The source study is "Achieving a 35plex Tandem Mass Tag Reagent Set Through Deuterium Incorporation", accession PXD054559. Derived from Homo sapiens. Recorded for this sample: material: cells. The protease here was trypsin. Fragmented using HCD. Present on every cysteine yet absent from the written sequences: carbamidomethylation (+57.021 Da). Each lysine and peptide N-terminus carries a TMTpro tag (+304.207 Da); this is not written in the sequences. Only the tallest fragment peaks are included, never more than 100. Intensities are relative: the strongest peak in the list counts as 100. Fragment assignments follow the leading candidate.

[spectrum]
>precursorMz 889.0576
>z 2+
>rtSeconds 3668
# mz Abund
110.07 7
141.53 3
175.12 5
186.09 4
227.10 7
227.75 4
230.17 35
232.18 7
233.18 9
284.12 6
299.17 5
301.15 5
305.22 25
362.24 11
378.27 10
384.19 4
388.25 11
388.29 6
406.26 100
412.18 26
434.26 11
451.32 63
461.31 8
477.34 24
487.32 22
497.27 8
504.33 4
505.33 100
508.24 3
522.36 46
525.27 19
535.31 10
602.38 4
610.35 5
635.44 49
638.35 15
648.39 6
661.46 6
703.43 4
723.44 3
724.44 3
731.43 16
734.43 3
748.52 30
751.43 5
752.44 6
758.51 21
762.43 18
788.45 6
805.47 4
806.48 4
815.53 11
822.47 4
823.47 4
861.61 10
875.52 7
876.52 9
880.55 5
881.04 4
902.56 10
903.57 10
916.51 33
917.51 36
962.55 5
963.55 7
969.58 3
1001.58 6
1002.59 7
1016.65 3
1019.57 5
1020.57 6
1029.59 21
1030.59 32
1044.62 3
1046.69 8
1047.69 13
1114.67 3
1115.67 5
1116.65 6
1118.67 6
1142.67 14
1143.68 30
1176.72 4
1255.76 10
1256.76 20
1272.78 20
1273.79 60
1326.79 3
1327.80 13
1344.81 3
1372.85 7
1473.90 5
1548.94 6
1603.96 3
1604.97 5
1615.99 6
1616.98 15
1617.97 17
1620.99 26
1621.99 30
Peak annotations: y1 (451.32); y2 (522.36); y3 (635.44); y4 (748.52); y5 (861.61); y7 (1046.69); y9 (1272.78); b1 (406.26); b2 (505.33); b3 (602.38); b4 (731.43); b5 (788.45); b6 (916.51); b7 (1029.59); b8 (1142.67); b9 (1255.76); b10 (1326.79); b2-H2O (487.32); a1 (378.27); a2 (477.34); a4 (703.43); int(GQ) (186.09); int(PE) (227.10); int(PEG) (284.12); int(GQI) (299.17); int(PEGQ) (412.18); int(PEGQI) (525.27); int(PEGQII) (638.35); tag ion (305.22); b6 iso1 (917.51)
Best candidate: TVPEGQIILAK
ID confidence: 0.99
Modifications: only the fixed ones; Molecular formula: C69[13C]14H143N15[15N]4O22; Monoisotopic mass: 1776.1006 Da; Precursor error: +0.0 ppm; Backbone bonds with an ion: 10 of 10; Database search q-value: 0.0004; From protein: Kinetochore-associated protein 1 (KNTC1, P50748); Location: 615-625; Organism: Homo sapiens; Observed mass: 1776.101 Da